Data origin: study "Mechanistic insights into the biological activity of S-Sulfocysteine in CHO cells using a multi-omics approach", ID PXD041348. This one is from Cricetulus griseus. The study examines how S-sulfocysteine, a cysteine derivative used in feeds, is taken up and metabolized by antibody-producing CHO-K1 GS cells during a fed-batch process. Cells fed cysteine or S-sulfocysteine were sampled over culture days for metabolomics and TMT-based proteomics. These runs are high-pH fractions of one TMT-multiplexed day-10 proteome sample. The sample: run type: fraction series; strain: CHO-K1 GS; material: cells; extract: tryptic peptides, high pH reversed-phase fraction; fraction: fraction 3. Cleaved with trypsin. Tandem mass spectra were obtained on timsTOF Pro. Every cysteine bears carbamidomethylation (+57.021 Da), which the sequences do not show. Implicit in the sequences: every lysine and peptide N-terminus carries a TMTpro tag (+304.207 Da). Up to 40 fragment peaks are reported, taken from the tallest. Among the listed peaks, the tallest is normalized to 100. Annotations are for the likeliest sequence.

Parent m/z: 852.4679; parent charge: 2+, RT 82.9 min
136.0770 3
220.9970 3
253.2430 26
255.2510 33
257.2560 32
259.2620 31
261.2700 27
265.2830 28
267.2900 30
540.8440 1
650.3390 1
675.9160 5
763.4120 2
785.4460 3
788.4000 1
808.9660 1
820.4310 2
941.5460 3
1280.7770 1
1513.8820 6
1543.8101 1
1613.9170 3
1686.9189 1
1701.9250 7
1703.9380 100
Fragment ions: 785.4460 = y4; 941.5460 = y6; 763.4120 = b4; 820.4310 = b5; 1703.9380 = precursor; 136.0770 = Imm-Y
Best hit: CGQLGVGNYK - 0.90
Mods: only the fixed ones; Elemental formula: C62[13C]14H124N16[15N]4O21S; Mass error: -6.4 ppm; Cleavages seen: 3 of 9; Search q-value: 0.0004; Observed mass: 1702.921 Da